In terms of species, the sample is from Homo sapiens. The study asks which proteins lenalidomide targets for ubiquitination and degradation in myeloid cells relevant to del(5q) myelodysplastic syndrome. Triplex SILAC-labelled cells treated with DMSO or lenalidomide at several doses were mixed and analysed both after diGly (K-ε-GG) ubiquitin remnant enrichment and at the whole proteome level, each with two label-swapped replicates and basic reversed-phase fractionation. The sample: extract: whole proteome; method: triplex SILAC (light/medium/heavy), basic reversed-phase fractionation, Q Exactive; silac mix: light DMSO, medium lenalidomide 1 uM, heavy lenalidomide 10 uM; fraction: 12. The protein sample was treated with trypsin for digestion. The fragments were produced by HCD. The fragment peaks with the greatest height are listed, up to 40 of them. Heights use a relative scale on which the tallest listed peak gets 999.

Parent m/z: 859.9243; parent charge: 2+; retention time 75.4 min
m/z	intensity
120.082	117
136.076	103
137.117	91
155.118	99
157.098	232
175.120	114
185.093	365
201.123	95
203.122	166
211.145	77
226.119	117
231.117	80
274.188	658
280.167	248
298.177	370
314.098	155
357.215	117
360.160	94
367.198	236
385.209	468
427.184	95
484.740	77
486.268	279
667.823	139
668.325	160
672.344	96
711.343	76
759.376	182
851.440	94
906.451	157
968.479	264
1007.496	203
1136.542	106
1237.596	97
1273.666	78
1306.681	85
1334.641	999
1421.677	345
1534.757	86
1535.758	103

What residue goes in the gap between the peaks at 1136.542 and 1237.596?
The residue matching the gap of 101.054 is threonine (T), residue mass 101.048.

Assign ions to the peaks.
175.12 [y1], 274.19 [y2], 486.27 [y4], 672.34 [y5], 759.38 [y6], 906.45 [y7], 1007.50 [y8], 1136.54 [y9], 1237.60 [y10], 1334.64 [y11], 667.82 [y11++], 1421.68 [y12], 711.34 [y12++], 1534.76 [y13], 185.09 [b2], 298.18 [b3], 385.21 [b4], 280.17 [b3-H2O], 367.20 [b4-H2O], 157.10 [a2], 357.22 [a4], 201.12 [int(LS)], 211.15 [int(PL)], 120.08 [Imm-F], 668.33 [y11++ isotope], 1535.76 [y13 isotope]

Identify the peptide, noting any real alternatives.
SPLSPTETFSWPDVR (very strong)

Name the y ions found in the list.
y1, y2, y4, y5, y6, y7, y8, y9, y10, y11, y12 and y13.

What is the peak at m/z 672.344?
Ion: y5. m/z: 672.344. Corresponds to the last 5 residues (WPDVR), charge 1+.

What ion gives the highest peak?
The signal at m/z 1334.641 corresponds to y11, namely the last 11 residues (PTETFSWPDVR), charge 1+.